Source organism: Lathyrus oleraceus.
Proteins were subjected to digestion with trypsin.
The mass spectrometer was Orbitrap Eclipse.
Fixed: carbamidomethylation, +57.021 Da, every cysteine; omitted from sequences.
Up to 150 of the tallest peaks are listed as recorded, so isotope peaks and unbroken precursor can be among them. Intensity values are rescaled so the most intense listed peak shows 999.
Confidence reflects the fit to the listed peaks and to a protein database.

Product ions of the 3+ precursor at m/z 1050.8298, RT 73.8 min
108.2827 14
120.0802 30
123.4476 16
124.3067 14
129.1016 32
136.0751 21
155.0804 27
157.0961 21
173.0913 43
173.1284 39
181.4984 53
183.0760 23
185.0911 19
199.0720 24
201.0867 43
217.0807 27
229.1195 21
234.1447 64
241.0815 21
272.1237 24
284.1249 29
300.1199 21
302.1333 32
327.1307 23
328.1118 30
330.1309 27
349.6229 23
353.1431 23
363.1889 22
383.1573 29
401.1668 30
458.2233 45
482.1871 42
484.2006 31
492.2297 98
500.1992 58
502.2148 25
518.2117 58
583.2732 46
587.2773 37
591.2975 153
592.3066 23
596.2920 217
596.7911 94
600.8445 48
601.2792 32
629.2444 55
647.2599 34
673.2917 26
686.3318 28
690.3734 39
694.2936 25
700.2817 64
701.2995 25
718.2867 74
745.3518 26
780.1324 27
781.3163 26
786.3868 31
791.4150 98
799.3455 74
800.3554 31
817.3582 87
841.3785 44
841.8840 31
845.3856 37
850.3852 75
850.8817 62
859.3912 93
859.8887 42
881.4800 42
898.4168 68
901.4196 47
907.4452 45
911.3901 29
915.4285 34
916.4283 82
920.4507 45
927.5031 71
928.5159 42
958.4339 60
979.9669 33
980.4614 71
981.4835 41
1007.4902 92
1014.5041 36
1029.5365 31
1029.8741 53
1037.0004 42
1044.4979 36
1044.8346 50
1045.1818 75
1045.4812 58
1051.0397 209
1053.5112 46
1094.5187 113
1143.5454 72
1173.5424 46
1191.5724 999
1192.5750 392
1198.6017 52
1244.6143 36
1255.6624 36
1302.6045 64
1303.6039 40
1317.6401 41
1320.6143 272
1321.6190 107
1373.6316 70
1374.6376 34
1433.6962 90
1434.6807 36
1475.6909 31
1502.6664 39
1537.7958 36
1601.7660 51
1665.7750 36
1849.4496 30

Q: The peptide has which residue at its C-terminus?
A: Lysine (K)

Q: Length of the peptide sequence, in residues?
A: 29 residues.

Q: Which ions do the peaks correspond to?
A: 129.10 y_1-H2O | 157.10 internal PS-CO | 173.09 a_2 | 183.08 b_2-H2O | 185.09 internal PS | 199.07 internal SE-H2O | 201.09 b_2 | 217.08 internal SE | 229.12 internal VE | 234.14 y_2 | 272.12 internal PSS | 284.12 b_3-H2O | 302.13 b_3 | 330.13 internal EEA | 363.19 y_3 | 401.17 internal EPSS | 458.22 internal EKAE | 492.23 y_4 | 500.20 b_5-H2O | 502.21 internal PSSET | 518.21 b_5 | 587.28 b_11(2+) | 591.30 y_5 | 596.29 y_11(2+) | 596.79 y_11(2+) iso1 | 601.28 internal PSSETV | 629.24 b_6-H2O | 647.26 b_6 | 690.37 y_6 | 700.28 b_7-H2O | 718.29 b_7 | 791.42 y_7 | 799.35 b_8-H2O | 800.36 b_8-H2O iso1 | 817.36 b_8 | 850.39 b_16-H2O(2+) | 850.88 b_16-H2O(2+) iso1 | 859.39 b_16(2+) | 859.89 b_16(2+) iso1 | 898.42 b_9-H2O | 916.43 b_9 | 920.45 y_8 | 980.46 b_18(2+) | 1007.49 y_9 | 1044.50 y_19-H2O(2+) | 1045.48 b_10 | 1053.51 y_19(2+) | 1094.52 y_10 | 1173.54 b_11 | 1191.57 y_11 | 1192.58 y_11 iso1 | 1244.61 b_12 | 1302.60 y_12-H2O | 1303.60 y_12-H2O iso1 | 1320.61 y_12 | 1321.62 y_12 iso1 | 1373.63 b_13 | 1374.64 b_13 iso1 | 1433.70 y_13 | 1475.69 y_27(2+) | 1502.67 b_14

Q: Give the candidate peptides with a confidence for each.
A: EATSEEAVVEKAEENTLEPSSETVVEESK, probability 0.99